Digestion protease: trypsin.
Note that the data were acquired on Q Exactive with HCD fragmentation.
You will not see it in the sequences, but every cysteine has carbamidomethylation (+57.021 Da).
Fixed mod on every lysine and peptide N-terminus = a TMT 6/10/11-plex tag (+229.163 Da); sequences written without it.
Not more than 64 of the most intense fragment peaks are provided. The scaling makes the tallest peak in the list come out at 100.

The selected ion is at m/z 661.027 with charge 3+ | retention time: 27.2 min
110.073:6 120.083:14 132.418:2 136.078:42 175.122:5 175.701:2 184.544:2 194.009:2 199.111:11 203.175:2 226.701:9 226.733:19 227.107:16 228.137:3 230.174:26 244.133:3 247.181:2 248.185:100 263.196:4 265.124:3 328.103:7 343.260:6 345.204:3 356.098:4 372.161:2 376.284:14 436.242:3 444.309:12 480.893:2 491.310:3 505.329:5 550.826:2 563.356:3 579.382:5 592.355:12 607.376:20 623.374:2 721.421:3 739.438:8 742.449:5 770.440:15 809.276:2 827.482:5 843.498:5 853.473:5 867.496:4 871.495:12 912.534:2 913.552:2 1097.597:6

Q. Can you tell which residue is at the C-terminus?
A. The residue is aspartate (D).

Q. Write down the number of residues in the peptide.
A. 12 residues long.

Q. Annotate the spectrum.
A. y2 +KD (491.310), y3 +T (592.355), b1 +L (343.260), b2 +T (444.309), b3 +Y (607.376), b4 +Y (770.440), b5 +T (871.495), b7 +PE (1097.597), b5-18 (853.473), a3 (579.382), a4 (742.449), a5 (843.498), immonium Y (136.078), whole tag (230.174)

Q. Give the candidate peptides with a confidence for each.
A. LTYYTPEYETKD (99%)